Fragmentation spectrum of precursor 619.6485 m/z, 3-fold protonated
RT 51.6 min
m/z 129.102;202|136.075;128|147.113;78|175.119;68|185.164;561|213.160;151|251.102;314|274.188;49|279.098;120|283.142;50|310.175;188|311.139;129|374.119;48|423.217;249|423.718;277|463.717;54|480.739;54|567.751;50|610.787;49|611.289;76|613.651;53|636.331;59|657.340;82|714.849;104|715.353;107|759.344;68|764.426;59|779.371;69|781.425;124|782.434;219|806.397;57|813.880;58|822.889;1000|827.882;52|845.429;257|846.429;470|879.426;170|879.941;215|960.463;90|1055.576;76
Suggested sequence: IVTDDEEYKKVNFEK (very high, 99%)
Error: +1.8 ppm
Matched intensity: 49%
Bonds covered: 8 of 14
Measured neutral mass: 1855.924 Da
Marked peaks: 129.102 -> y1-18; 136.075 -> immonium Y; 147.113 -> y1; 185.164 -> a2; 213.160 -> b2; 374.119 -> int. DEE; 423.217 -> y3; 611.289 -> b10^2; 613.651 -> precursor-18^3; 636.331 -> y5; 657.340 -> y10^2; 714.849 -> y11^2; 715.353 -> y11^2 isotope; 764.426 -> y6; 813.880 -> y13-18^2; 822.889 -> y13^2; 1055.576 -> y8

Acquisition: The peptides come from proteins digested with trypsin. Spectra from Q Exactive HF, fragmentation method HCD.